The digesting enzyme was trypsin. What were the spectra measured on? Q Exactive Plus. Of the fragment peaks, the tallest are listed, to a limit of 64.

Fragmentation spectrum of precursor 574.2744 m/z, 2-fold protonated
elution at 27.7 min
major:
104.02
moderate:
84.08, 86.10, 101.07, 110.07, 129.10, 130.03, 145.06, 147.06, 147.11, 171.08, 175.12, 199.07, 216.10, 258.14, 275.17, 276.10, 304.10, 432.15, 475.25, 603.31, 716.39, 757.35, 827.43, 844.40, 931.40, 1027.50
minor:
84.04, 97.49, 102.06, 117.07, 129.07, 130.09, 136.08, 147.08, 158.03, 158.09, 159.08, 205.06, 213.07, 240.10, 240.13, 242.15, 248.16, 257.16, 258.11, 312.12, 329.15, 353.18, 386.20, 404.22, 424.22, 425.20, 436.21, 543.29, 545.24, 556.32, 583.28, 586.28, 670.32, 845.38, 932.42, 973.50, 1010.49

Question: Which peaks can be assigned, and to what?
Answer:
- y1, 147.11
- y2, 275.17
- y3, 404.22
- y4, 475.25
- y5, 603.31
- y6, 716.39
- y8, 973.50
- b2, 304.10
- b3, 432.15
- b4, 545.24
- y1-H2O, 129.10
- y1-NH3, 130.09
- y2-H2O, 257.16
- y2-NH3, 258.14
- y3-H2O, 386.20
- y5-NH3, 586.28
- y7-NH3, 827.43
- a1, 147.06
- a2, 276.10
- int(QAE), 329.15
- immonium E-H2O, 84.04
- immonium K-NH3, 84.08
- immonium L/I, 86.10
- immonium Q, 101.07
- immonium E, 102.06

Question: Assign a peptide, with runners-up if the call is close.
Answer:
1. C[+71.0371]EQLQAEQK [90%]

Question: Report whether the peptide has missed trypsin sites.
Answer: It has none.